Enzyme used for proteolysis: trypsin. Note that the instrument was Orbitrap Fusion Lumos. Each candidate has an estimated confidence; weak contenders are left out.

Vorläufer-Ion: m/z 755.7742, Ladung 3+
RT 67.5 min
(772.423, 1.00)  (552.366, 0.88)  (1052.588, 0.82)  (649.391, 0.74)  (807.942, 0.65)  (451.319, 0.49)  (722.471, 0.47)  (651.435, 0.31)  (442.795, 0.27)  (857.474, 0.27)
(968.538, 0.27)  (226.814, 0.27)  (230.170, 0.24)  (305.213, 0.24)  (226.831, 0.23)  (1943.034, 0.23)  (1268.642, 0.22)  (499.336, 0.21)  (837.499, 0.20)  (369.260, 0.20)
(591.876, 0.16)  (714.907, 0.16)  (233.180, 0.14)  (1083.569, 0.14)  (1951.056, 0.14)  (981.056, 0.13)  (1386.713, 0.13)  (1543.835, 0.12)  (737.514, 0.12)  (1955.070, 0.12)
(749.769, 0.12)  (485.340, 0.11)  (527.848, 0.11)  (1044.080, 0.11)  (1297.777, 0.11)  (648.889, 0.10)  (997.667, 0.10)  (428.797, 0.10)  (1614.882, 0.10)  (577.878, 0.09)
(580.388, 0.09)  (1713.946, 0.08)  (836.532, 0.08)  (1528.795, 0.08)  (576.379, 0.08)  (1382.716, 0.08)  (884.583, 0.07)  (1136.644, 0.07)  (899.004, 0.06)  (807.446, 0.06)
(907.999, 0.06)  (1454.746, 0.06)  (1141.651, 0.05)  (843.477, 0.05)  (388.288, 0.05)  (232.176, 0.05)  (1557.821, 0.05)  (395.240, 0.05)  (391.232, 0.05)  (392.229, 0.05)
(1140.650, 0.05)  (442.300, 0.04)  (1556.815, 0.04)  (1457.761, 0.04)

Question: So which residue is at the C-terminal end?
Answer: The residue is lysine (K).

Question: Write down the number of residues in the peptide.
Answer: 12 amino acid residues.

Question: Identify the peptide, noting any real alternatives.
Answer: (+304.21)-K(+304.21)FLGQDMDAVTK(+304.21) 99%

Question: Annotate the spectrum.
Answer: {"451.32": "y(1)", "552.37": "y(2)", "651.44": "y(3)", "722.47": "y(4)", "837.50": "y(5)", "968.54": "y(6)", "1083.57": "y(7)", "1268.64": "y(9)", "1528.80": "y(11)", "737.51": "b(1)", "369.26": "b(1)²⁺", "884.58": "b(2)", "442.80": "b(2)²⁺", "997.67": "b(3)", "499.34": "b(3)²⁺", "527.85": "b(4)²⁺", "591.88": "b(5)²⁺", "1297.78": "b(6)", "649.39": "b(6)²⁺", "714.91": "b(7)²⁺", "1543.84": "b(8)", "772.42": "b(8)²⁺", "1614.88": "b(9)", "807.94": "b(9)²⁺", "1713.95": "b(10)", "857.47": "b(10)²⁺", "908.00": "b(11)²⁺", "749.77": "precursor-H2O³⁺", "305.21": "cleaved tag"}

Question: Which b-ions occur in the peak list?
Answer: b1, b2, b3, b4, b5, b6, b7, b8, b9, b10 and b11.

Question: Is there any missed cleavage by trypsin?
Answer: Missed cleavage count: 1; located after K1.